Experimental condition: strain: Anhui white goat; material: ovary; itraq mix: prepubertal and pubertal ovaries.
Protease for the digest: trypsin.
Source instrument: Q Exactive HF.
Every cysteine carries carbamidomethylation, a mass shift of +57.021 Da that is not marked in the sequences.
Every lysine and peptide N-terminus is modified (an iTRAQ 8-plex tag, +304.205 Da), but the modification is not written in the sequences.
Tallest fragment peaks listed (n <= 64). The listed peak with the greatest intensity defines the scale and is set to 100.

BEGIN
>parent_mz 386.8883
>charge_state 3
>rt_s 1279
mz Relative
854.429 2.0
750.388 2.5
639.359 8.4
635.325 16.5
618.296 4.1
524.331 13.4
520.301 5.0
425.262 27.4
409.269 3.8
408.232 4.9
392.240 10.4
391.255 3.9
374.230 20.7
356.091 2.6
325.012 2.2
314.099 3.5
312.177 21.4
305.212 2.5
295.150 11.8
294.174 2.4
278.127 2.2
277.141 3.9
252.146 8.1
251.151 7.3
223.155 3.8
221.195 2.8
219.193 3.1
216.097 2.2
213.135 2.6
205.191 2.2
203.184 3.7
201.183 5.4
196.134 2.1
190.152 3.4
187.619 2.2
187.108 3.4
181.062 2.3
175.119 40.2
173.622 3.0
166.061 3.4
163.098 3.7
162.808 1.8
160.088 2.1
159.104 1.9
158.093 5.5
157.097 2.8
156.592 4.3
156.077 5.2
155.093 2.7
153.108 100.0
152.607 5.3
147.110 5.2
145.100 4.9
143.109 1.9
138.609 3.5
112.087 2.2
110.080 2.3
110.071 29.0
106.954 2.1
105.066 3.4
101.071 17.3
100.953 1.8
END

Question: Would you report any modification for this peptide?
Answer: None to report.

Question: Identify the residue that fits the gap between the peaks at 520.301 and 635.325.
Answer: A difference of 115.024 is observed; it matches aspartate (D), residue mass 115.027.

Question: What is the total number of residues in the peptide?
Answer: 7 amino acid residues.

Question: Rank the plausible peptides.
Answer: {"SQDVLHR": 0.99}

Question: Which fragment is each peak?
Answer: 101.071: imm Q, 110.071: imm H, 112.087: imm R-NH3, 156.592: y2++, 158.093: y1-NH3, 175.119: y1, 213.135: y3++, 223.155: internal LH-CO, 251.151: internal LH, 295.150: y2-NH3, 305.212: intact tag, 312.177: y2, 392.240: b1, 408.232: y3-NH3, 425.262: y3, 520.301: b2, 524.331: y4, 618.296: b3-NH3, 635.325: b3, 639.359: y5, 750.388: y6-NH3

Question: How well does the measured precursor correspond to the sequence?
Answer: Theoretical m/z = 386.8893, thus error = -2.5 ppm.

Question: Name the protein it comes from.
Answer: Protein MON2 homolog (MON2, A0A452DX07), residues 1612 to 1618.

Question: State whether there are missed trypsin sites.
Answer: There are none.

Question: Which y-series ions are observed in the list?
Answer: y1, y2, y3, y4 and y5.